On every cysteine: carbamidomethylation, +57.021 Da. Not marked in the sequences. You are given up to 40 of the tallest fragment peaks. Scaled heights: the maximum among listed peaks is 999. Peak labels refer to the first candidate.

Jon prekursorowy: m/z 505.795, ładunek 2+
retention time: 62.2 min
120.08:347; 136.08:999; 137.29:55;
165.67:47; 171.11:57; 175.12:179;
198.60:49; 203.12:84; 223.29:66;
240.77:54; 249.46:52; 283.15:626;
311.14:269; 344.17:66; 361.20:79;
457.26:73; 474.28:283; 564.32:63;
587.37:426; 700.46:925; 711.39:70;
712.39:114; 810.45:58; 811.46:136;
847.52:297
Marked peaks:
175.12: y1
361.20: y2
474.28: y3
587.37: y4
700.46: y5
847.52: y6
311.14: b2
344.17: y2-NH3
457.26: y3-NH3
283.15: a2
120.08: imm. F
136.08: imm. Y
Interpretation: YFLILWR
Match confidence: 99%
Mods: none; Elemental formula: C53H75N11O9; Explained intensity: 83%; Bond coverage: 6 of 6; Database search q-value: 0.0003; Stretches of unproven order: none

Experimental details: The enzyme used for digestion was trypsin. MS instrument: Orbitrap Exploris 480 | fragmentation: HCD.